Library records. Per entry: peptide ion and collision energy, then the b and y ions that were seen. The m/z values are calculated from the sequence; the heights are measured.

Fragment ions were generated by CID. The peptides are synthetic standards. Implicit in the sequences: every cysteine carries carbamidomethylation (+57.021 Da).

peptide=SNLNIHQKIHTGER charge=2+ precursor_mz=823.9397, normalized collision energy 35
```
	[304.162, 1] = y2
	[315.166, 4] = b3
	[361.183, 7] = y3
	[404.209, 1] = b7^2
	[429.209, 10] = b4
	[462.231, 25] = y4
	[468.257, 1] = b8^2
	[542.293, 15] = b5
	[553.297, 16] = y9^2
	[593.328, 1] = b10^2
	[599.290, 80] = y5
	[609.839, 8] = y10^2
	[643.852, 2] = b11^2
	[666.860, 24] = y11^2
	[672.363, 1] = b12^2
	[679.352, 28] = b6
	[712.374, 53] = y6
	[723.402, 27] = y12^2
	[736.884, 2] = b13^2
	[780.424, 9] = y13^2
	[807.411, 37] = b7
	[840.469, 54] = y7
	[935.506, 20] = b8
	[968.527, 60] = y8
	[1048.590, 21] = b9
	[1105.586, 100] = y9
	[1185.649, 17] = b10
	[1218.670, 11] = y10
	[1286.696, 6] = b11
	[1332.713, 7] = y11
	[1343.718, 1] = b12
	[1445.797, 1] = y12
	[1472.760, 12] = b13
```

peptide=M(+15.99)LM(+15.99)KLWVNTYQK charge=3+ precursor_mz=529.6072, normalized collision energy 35
```
	[219.621, 1] = y3^2
	[261.127, 10] = b2
	[270.145, 67] = y4^2
	[275.171, 4] = y2
	[325.174, 2] = b5^2
	[327.166, 9] = y5^2
	[376.701, 17] = y6^2
	[408.162, 6] = b3
	[418.214, 73] = b6^2
	[438.235, 17] = y3
	[467.748, 70] = b7^2
	[469.740, 22] = y7^2
	[526.282, 1] = y8^2
	[536.257, 6] = b4
	[539.282, 21] = y4
	[575.293, 12] = b9^2
	[590.330, 13] = y9^2
	[649.341, 26] = b5
	[653.325, 100] = y5
	[656.825, 7] = b10^2
	[663.847, 55] = y10^2
	[720.389, 24] = y11^2
	[720.854, 24] = b11^2
	[752.394, 54] = y6
	[835.420, 34] = b6
	[934.489, 9] = b7
	[938.473, 9] = y7
	[1048.532, 1] = b8
	[1051.557, 1] = y8
	[1149.579, 1] = b9
	[1312.643, 1] = b10
```

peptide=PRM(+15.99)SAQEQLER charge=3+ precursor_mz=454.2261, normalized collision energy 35
```
	[175.119, 35] = y1
	[201.102, 5] = b3^2
	[209.126, 3] = y3^2
	[244.618, 5] = b4^2
	[254.161, 22] = b2
	[273.156, 6] = y4^2
	[280.136, 21] = b5^2
	[304.162, 71] = y2
	[337.677, 9] = y5^2
	[344.166, 97] = b6^2
	[401.197, 33] = b3
	[401.706, 19] = y6^2
	[408.687, 59] = b7^2
	[417.246, 100] = y3
	[437.225, 54] = y7^2
	[472.716, 43] = b8^2
	[488.229, 13] = b4
	[529.258, 24] = b9^2
	[545.304, 100] = y4
	[554.259, 15] = y9^2
	[559.266, 46] = b5
	[593.780, 25] = b10^2
	[632.309, 20] = y10^2
	[674.347, 92] = y5
	[687.324, 24] = b6
	[802.405, 18] = y6
	[816.367, 8] = b7
	[873.442, 1] = y7
	[944.425, 1] = b8
	[960.474, 1] = y8
```

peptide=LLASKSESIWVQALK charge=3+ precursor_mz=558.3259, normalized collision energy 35
```
	[227.175, 12] = b2
	[230.150, 1] = y4^2
	[260.197, 1] = y2
	[279.684, 1] = y5^2
	[298.213, 2] = b3
	[331.234, 2] = y3
	[365.211, 1] = b7^2
	[372.724, 11] = y6^2
	[385.245, 1] = b4
	[408.727, 1] = b8^2
	[429.266, 1] = y7^2
	[459.293, 5] = y4
	[465.269, 5] = b9^2
	[472.782, 1] = y8^2
	[513.340, 1] = b5
	[537.303, 1] = y9^2
	[580.819, 1] = y10^2
	[600.372, 1] = b6
	[607.843, 3] = b11^2
	[644.867, 1] = y11^2
	[671.872, 1] = b12^2
	[688.383, 5] = y12^2
	[707.390, 2] = b13^2
	[723.901, 100] = y13^2
	[729.414, 1] = b7
	[744.440, 17] = y6
	[763.932, 2] = b14^2
	[780.443, 6] = y14^2
	[816.446, 4] = b8
	[857.524, 1] = y7
	[929.530, 8] = b9
	[944.556, 1] = y8
	[1115.609, 1] = b10
	[1160.631, 1] = y10
	[1214.678, 1] = b11
	[1413.774, 1] = b13
```

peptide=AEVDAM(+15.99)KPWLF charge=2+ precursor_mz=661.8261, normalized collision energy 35
```
	[201.087, 12] = b2
	[279.170, 17] = y2
	[300.155, 15] = b3
	[381.179, 1] = b7^2
	[415.182, 13] = b4
	[419.220, 1] = y6^2
	[429.705, 1] = b8^2
	[454.739, 5] = y7^2
	[465.250, 6] = y3
	[486.219, 14] = b5
	[512.252, 2] = y8^2
	[522.745, 5] = b9^2
	[561.786, 77] = y9^2
	[562.302, 78] = y4
	[579.287, 78] = b10^2
	[626.308, 3] = y10^2
	[633.255, 100] = b6
	[690.397, 41] = y5
	[761.350, 35] = b7
	[837.433, 37] = y6
	[858.403, 16] = b8
	[908.470, 27] = y7
	[1023.497, 51] = y8
	[1044.482, 34] = b9
	[1122.565, 19] = y9
	[1157.566, 19] = b10
```